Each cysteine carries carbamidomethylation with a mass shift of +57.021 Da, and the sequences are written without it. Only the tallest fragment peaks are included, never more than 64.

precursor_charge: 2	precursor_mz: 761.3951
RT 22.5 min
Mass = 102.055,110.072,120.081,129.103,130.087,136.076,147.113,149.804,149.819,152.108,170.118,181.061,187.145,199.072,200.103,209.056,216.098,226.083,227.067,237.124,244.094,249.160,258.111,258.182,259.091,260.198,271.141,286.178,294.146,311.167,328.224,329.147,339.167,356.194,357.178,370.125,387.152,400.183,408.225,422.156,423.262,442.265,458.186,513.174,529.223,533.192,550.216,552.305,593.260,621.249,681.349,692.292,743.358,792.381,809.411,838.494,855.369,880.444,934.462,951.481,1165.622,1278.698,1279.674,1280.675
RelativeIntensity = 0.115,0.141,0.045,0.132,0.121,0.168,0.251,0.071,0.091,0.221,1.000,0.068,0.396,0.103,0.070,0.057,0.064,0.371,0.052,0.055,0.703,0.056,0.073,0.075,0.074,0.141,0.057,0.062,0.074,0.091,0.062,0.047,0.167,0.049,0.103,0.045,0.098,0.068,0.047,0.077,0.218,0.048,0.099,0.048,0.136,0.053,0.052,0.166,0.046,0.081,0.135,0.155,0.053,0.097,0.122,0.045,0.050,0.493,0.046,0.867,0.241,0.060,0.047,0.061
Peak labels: 147.11 y1 +K, 260.20 y2 +I, 423.26 y3 +Y, 552.31 y4 +E, 681.35 y5 +E, 809.41 y6 +Q, 880.44 y7 +A, 951.48 y8 +A, 1165.62 y9 +K(+86.04), 1278.70 y10 +L, 244.09 b2 +EN, 357.18 b3 +L, 129.10 y1-H2O, 130.09 y1-NH3, 792.38 y6-NH3, 934.46 y8-NH3, 226.08 b2-H2O, 227.07 b2-NH3, 339.17 b3-H2O, 102.06 a1, 216.10 a2, 200.10 int. AQ, 258.11 int. QE, 258.18 int. K(+86.04)A-CO, 259.09 int. EE, 271.14 int. AAQ, 286.18 int. K(+86.04)A, 328.22 int. LK(+86.04), 329.15 int. AQE, 387.15 int. QEE, 400.18 int. AAQE, 422.16 int. EEY, 442.27 int. NLK(+86.04), 458.19 int. AQEE, 550.22 int. QEEY, 136.08 imm Y
Ranked matches: {"ENLK(+86.04)AAQEEYIK": "90%"}
Precursor mass error: +2.2 ppm; Explained intensity: 63%; Bonds covered: 10 of 11; Order not shown by the fragments: E1-N2

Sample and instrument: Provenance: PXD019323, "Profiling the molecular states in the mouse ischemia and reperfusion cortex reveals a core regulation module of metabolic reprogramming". Source organism: Mus musculus. For digestion, trypsin was used. MS instrument: Q Exactive Plus | fragmentation: HCD.